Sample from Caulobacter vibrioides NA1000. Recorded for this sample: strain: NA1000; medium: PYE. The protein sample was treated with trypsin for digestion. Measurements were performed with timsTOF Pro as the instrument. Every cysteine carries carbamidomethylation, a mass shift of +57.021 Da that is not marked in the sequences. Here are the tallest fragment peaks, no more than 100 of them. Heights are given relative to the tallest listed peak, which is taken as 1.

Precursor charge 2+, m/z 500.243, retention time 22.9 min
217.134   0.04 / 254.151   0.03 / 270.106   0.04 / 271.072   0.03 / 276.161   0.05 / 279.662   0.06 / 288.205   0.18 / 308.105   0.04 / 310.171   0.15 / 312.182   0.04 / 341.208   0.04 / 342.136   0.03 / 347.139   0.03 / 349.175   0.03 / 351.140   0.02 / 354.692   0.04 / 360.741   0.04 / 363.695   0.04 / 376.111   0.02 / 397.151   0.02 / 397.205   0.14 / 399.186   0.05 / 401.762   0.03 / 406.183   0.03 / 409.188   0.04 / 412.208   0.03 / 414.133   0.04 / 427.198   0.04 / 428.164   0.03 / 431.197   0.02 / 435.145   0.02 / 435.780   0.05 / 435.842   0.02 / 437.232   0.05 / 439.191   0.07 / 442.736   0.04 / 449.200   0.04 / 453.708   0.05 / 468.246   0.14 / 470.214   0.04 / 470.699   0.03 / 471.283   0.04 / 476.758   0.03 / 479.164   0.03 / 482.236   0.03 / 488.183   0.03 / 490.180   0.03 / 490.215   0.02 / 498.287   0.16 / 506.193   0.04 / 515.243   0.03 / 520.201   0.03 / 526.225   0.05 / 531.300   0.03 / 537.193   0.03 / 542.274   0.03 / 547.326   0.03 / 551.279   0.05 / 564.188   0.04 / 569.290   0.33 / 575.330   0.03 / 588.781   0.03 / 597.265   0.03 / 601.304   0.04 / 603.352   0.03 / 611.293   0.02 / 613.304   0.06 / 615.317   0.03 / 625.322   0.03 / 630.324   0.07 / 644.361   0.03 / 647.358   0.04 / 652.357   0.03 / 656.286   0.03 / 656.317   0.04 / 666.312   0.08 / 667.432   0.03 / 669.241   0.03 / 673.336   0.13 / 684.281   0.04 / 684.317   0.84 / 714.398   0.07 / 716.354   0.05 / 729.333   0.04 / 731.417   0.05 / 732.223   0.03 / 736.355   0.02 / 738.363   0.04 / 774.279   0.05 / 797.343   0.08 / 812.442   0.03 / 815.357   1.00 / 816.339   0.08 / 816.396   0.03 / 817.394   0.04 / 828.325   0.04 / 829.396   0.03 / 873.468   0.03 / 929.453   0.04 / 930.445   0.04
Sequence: ALMDTASYK (0.99)
Modified residues: none
Elemental formula: C43H70N10O15S
Calculated monoisotopic mass: 998.4743 Da
Cleavages seen: 6 of 8
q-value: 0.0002
Protein match: Conserved hypothetical membrane protein (CCNA_01724, A0A0H3C8N5)
Position in protein: 138-146
Measured neutral mass: 998.471 Da
Termini: one end was not made by the enzyme
Stretches of unproven order: A1-L2, Y8-K9
Marked peaks:
815.357	y7
684.317	y6
569.290	y5
310.171	y2
397.205	y3
468.246	y4
666.312	y6-18
797.343	y7-18
551.279	y5-18
399.186	y7-18^2
431.197	b4